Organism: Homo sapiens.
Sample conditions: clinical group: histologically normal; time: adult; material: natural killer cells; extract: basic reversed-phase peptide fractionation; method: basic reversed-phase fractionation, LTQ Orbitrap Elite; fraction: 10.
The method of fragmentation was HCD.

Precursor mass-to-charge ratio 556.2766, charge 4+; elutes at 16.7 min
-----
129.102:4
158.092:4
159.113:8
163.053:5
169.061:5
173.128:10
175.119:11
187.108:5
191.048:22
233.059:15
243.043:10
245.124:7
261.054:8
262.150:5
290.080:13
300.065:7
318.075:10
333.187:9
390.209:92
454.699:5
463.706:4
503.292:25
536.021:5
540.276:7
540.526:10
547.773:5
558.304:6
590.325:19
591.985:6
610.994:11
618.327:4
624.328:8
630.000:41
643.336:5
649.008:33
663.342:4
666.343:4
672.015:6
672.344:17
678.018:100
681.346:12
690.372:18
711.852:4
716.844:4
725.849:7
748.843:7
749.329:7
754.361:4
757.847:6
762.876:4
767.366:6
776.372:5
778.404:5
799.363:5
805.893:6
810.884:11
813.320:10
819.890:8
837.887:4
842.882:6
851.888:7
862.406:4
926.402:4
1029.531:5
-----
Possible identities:
#1 (+43.01)-M(+15.99)SGGGTHRPPRGPPSTSLGASR (prob. 99%)
Modified residues: carbamylation on the N-terminus and oxidation on M1 | Chemical formula: C89H148N34O31S | Monoisotopic mass: 2221.0770 Da | Mass error: +0.1 ppm | Bond coverage: 15 of 21 | Protein: Unconventional myosin-If (MYO1F, O00160) | Residues: 972-993 | Species: Homo sapiens
Peak labels:
175.119: y1
262.150: y2
333.187: y3
390.209: y4
503.292: y5
590.325: y6
778.404: y8
1029.531: y11
690.372: y14++
558.304: y16+++
591.985: y17+++
610.994: y18+++
630.000: y19+++
649.008: y20+++
678.018: y21+++
191.048: b1
158.092: y1-NH3
245.124: y2-NH3
757.847: b15-NH3++
851.888: b17-NH3++
163.053: a1
540.276: precursor-CH4SO++++
540.526: precursor-CH4SO++++ 13C